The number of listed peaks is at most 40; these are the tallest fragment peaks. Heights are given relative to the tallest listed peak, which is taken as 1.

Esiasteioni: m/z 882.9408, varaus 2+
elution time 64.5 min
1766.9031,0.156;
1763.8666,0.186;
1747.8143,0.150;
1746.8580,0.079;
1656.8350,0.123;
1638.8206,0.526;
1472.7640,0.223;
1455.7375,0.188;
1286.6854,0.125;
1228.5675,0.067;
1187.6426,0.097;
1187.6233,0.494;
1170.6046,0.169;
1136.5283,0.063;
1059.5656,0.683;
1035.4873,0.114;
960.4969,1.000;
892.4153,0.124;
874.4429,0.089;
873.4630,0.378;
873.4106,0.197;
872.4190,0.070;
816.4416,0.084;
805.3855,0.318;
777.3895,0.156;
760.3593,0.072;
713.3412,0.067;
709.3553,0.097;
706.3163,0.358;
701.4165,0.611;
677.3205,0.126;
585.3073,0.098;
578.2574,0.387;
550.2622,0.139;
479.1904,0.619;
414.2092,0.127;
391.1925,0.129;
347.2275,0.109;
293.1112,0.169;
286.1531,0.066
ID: YEWVQVSGDPSAVVTK, probability 0.99
Modified residues: none
Chemical formula: C80H121N19O26
Theoretical neutral mass: 1763.8730 Da
Error: -3.4 ppm
Share of listed intensity explained: 73%
Cleavages seen: 9 of 15
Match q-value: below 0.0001
Neutral mass: 1763.867 Da
Ion assignments:
1766.9031,0.156 = n/a;
1763.8666,0.186 = n/a;
1747.8143,0.150 = n/a;
1746.8580,0.079 = n/a;
1656.8350,0.123 = n/a;
1638.8206,0.526 = n/a;
1472.7640,0.223 = y14;
1455.7375,0.188 = y14-NH3;
1286.6854,0.125 = y13;
1228.5675,0.067 = n/a;
1187.6426,0.097 = n/a;
1187.6233,0.494 = y12;
1170.6046,0.169 = y12-NH3;
1136.5283,0.063 = n/a;
1059.5656,0.683 = y11;
1035.4873,0.114 = n/a;
960.4969,1.000 = y10;
892.4153,0.124 = b7;
874.4429,0.089 = n/a;
873.4630,0.378 = y9;
873.4106,0.197 = n/a;
872.4190,0.070 = n/a;
816.4416,0.084 = y8;
805.3855,0.318 = b6;
777.3895,0.156 = a6;
760.3593,0.072 = n/a;
713.3412,0.067 = n/a;
709.3553,0.097 = n/a;
706.3163,0.358 = b5;
701.4165,0.611 = y7;
677.3205,0.126 = n/a;
585.3073,0.098 = y12-H2O^2;
578.2574,0.387 = b4;
550.2622,0.139 = a4;
479.1904,0.619 = b3;
414.2092,0.127 = internal-WVQ;
391.1925,0.129 = n/a;
347.2275,0.109 = y3;
293.1112,0.169 = b2;
286.1531,0.066 = internal-WV

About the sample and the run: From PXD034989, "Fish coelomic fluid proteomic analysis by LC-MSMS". The sample was digested using trypsin. Recorded on timsTOF Pro.